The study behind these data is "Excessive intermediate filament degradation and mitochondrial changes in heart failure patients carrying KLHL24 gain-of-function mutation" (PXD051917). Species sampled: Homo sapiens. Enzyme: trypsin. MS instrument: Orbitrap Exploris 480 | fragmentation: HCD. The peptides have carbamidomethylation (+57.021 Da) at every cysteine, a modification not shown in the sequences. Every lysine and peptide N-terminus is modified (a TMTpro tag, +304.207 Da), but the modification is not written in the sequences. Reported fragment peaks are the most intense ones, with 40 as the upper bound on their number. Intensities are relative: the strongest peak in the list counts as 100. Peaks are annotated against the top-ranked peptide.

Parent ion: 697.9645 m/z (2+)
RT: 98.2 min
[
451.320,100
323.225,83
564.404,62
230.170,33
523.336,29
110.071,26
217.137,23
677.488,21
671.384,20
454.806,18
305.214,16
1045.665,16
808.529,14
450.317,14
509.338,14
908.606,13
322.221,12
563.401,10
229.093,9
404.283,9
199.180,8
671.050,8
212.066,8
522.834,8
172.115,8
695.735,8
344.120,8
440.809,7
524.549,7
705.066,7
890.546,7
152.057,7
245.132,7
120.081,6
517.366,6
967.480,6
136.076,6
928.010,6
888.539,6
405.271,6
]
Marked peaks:
ion	m/z
y1 +K	451.320
y2 +L	564.404
b1 +V	404.283
b2 +L	517.366
whole tag	305.214
Peptide: VLSLNLK 0.55 / VLVSLQK 0.05
The fragments do not clearly separate these candidates.
Neutral mass: 1393.914 Da